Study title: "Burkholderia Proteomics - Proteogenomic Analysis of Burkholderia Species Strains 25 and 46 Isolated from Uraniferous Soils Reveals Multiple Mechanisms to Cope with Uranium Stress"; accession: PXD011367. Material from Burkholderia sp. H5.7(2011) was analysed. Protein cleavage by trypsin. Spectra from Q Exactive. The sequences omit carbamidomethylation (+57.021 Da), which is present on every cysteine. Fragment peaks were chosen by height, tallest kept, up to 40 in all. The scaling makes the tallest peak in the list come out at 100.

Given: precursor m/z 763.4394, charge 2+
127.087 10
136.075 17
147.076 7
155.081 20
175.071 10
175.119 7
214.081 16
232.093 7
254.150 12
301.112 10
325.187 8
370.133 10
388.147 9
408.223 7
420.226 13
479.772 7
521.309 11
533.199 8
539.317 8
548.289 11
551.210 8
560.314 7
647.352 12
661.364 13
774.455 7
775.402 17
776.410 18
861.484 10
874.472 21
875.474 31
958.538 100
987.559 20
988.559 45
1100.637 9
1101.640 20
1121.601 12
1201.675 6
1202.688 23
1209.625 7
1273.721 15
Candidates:
1) GPVATILVQSGTLNR: confident, 99%
Modified residues: none
Elemental formula: C66H116N20O21
Mass error: +1.2 ppm
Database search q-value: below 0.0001
Source protein: Translation initiation factor IF-2 (infB, A0A0J5XBC1)
Residues: 669-683
Peak identities: 175.119 -> y1 +R; 560.314 -> y5; 647.352 -> y6 +S; 775.402 -> y7 +Q; 874.472 -> y8 +V; 987.559 -> y9 +L; 1100.637 -> y10 +I; 155.081 -> b2 +GP; 254.150 -> b3 +V; 325.187 -> b4 +A; 539.317 -> b6 +TI; 408.223 -> b5-H2O; 521.309 -> b6-H2O; 127.087 -> a2
Probably mixed in: SSGSSYPSLLQCLK (2+, m/z 763.88): 175.071 -> b2; 232.093 -> b3; 420.226 -> y3; 774.455 -> y6; 861.484 -> y7; 958.538 -> y8; 1121.601 -> y9